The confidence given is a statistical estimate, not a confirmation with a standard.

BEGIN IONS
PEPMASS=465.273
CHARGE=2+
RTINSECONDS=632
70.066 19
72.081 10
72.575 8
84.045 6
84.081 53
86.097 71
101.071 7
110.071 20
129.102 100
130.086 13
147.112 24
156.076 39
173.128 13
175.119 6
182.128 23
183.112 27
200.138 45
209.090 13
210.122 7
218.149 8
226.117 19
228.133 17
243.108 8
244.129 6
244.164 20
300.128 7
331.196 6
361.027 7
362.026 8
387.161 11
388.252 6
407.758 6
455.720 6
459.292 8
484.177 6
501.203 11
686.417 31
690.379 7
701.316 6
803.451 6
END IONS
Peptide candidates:
1. DKGAVAGLAK	very high, 99%
Formula: C40H72N12O13; From protein: Succinate--CoA ligase [ADP-forming] subunit beta (sucC, A0A0K2G945); Residues: 65-74; Precursor neutral mass: 928.531 Da; Residues the ladder does not order: G3-V5, G7-L8
Peak assignments: imm V (72.081); imm K-NH3 (84.081); imm L/I (86.097); y1-H2O (129.102); y1-NH3 (130.086); y1 (147.112); y2-H2O (200.138); y2 (218.149); b2-H2O (226.117); int GAV (228.133); b2 (244.129); y4 (388.252); y9++ (407.758); y5 (459.292); y8 (686.417)

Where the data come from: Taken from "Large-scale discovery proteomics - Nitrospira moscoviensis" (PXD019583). Source organism: Nitrospira moscoviensis. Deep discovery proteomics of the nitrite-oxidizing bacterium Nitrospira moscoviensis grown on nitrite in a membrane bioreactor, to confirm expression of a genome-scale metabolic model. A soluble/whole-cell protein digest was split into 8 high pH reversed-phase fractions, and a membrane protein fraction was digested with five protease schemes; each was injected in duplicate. The sample: run type: fraction series; strain: M-1; genome: NZ_CP011801.1; material: cells; medium: NOB mineral salts medium with nitrite; setting: membrane bioreactor, steady state; extract: soluble protein fraction, high pH reversed-phase fractionated; fraction: high pH fraction 2. The protease used was trypsin. Measurements were performed with Q Exactive as the instrument.